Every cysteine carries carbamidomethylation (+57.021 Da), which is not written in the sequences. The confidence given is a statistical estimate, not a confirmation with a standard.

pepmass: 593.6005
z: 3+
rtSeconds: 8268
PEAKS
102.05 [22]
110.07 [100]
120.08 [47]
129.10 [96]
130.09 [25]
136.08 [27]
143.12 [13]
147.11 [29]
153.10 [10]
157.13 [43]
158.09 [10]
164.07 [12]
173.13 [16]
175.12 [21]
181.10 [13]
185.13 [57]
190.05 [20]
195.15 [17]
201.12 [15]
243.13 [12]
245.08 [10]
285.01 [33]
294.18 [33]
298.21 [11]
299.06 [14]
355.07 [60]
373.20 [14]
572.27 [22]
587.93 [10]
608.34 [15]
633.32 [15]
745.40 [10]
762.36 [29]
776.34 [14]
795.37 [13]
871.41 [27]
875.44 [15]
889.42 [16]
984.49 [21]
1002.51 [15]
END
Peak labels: 147.11 (y1) | 294.18 (y2) | 608.34 (y5) | 745.40 (y6) | 373.20 (y6++) | 795.37 (y13++) | 190.05 (b1) | 129.10 (y1-H2O) | 130.09 (y1-NH3) | 572.27 (precursor-CH4SO+++) | 587.93 (precursor-NH3+++) | 102.05 (E immonium) | 110.07 (H immonium) | 120.08 (F immonium)
Top candidate: (+42.01)-M(+15.99)KEEDDEVHSINFK
Certainty: 0.90
Not ruled out: none close
Modified residues: acetylation on the N-terminus and oxidation on M1
Theoretical neutral mass: 1777.7829 Da
Explained intensity: 45%
Backbone bonds with an ion: 5 of 13
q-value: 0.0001
Measured neutral mass: 1777.780 Da
Order taken from the database: K2-V8, S10-N12

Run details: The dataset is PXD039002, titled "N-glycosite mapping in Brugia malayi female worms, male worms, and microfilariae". The sample was obtained from Brugia malayi. Digest: trypsin. Instrument | Q Exactive.